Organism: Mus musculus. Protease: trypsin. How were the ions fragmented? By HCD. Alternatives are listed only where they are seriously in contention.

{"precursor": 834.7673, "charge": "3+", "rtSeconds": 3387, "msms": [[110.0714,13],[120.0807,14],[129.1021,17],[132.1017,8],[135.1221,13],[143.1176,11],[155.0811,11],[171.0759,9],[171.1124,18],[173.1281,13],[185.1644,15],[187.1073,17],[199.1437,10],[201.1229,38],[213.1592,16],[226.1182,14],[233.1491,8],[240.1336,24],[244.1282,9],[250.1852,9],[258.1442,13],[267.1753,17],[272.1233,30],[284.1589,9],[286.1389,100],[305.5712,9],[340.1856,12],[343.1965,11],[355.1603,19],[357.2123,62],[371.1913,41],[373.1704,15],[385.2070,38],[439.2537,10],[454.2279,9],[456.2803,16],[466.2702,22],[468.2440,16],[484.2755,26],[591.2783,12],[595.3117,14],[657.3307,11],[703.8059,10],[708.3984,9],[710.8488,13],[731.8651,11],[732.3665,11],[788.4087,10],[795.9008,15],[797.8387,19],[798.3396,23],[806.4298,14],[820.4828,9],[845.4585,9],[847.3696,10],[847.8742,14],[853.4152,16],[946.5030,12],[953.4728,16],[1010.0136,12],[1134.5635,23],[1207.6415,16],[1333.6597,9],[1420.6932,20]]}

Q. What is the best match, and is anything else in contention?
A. IGDVVLSIDGISAQGMTHLEAQNK(+6.02), 99%

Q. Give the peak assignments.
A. 286.1389 b3 | 357.2123 a4 | 371.1913 int GDVV | 385.2070 b4 | 272.1233 int GDV | 484.2755 b5 | 1134.5635 y10 | 466.2702 y4 | 1420.6932 y13 | 171.1124 b2 | 267.1753 y2 | 953.4728 y18 2+ | 456.2803 a5 | 853.4152 y16 2+ | 373.1704 int SIDG | 795.9008 y15 2+ | 595.3117 y5 | 710.8488 y13 2+ | 258.1442 a3 | 135.1221 y1-H2O | 110.0714 H immonium | 946.5030 y8 | 1010.0136 y19 2+ | 143.1176 a2 | 845.4585 y7 | 1333.6597 y12 | 708.3984 y6

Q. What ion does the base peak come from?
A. Assignment for m/z 286.1389: b3, i.e. the first 3 residues (IGD), charge 1+.

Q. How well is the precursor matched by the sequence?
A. Calculated m/z: 834.7703; error: -3.6 ppm.